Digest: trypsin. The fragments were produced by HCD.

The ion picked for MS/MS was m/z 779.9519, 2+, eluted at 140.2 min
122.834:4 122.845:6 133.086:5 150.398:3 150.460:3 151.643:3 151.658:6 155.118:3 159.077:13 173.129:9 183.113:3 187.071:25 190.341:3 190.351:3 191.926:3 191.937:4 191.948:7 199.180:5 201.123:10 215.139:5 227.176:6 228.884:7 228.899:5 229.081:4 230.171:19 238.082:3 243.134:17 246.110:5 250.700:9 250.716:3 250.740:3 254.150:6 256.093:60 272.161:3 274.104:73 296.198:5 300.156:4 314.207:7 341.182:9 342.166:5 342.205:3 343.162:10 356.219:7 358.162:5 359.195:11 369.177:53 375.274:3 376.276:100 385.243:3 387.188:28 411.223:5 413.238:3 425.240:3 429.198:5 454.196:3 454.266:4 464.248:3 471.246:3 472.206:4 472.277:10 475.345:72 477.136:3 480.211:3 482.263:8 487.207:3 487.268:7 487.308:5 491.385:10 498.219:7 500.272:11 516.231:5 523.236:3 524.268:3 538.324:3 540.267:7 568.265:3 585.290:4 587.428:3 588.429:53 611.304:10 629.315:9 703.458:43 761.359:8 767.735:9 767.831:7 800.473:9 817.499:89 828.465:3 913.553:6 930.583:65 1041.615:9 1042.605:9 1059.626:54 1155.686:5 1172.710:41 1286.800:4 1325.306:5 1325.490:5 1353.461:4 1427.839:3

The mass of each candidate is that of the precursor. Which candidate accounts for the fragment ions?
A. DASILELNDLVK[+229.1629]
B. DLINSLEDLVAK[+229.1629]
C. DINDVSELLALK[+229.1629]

Answer: A

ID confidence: 99%
Peaks accounted for: 159.08: a2; 173.13: SI-CO internal; 183.11: SI-H2O internal; 187.07: b2; 199.18: IL-CO internal; 201.12: SI internal; 215.14: LE-CO internal; 227.18: IL internal; 230.17: cleaved tag; 243.13: LE internal; 246.11: a3; 254.15: ASI-H2O internal; 256.09: b3-H2O; 272.16: ASI internal; 274.10: b3; 296.20: SIL-H2O internal; 314.21: SIL internal; 343.16: LND internal; 356.22: ILE internal; 359.20: a4; 369.18: b4-H2O; 376.28: y1; 385.24: ASIL internal; 387.19: b4; 472.21: ELND internal; 472.28: a5; 475.35: y2; 482.26: b5-H2O; 500.27: b5; 588.43: y3; 611.30: b6-H2O; 629.32: b6; 703.46: y4; 800.47: y5-NH3; 817.50: y5; 913.55: y6-NH3; 930.58: y6; 1041.62: y7-H2O; 1042.61: y7-NH3; 1059.63: y7; 1155.69: y8-NH3; 1172.71: y8